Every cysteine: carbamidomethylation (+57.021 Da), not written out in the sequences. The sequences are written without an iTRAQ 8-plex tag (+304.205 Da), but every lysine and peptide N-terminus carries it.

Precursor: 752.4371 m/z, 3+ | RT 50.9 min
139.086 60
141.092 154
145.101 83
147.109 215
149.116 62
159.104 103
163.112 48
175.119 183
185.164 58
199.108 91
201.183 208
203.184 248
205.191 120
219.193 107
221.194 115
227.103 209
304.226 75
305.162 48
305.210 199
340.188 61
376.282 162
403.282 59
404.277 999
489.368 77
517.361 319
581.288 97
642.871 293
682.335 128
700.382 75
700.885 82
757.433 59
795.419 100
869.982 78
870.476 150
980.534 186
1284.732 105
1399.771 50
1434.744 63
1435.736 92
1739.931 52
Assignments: y1 = 175.119, int(PE-CO) = 199.108, int(PE) = 227.103, y2-NH3 = 305.162, int(IPE) = 340.188, a1 = 376.282, b1 = 404.277, a2 = 489.368, b2 = 517.361, y5 = 581.288, y9++ = 642.871, y6 = 682.335, y10++ = 700.382, y10++ isotope = 700.885, y7 = 795.419, y13++ = 869.982, y13++ isotope = 870.476, y9 = 1284.732, y10 = 1399.771
Best candidate: VIPELN[+0.9840]GKLTGMAFR [99%]
PTMs: deamidation on N6 | Error: -3.3 ppm | Matched intensity: 58% | Bonds covered: 8 of 14 | Observed mass: 2254.289 Da | Residues the ladder does not order: P3-L5, G7-K8, G11-F14

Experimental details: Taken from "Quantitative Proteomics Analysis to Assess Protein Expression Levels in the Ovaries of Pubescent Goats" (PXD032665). Material from Capra hircus was analysed. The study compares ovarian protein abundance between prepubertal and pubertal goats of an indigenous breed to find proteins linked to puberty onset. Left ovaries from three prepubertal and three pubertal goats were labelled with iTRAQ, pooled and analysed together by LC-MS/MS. Sample details: strain: Anhui white goat; material: ovary; itraq mix: prepubertal and pubertal ovaries. For digestion, trypsin was used. Spectra from Q Exactive HF.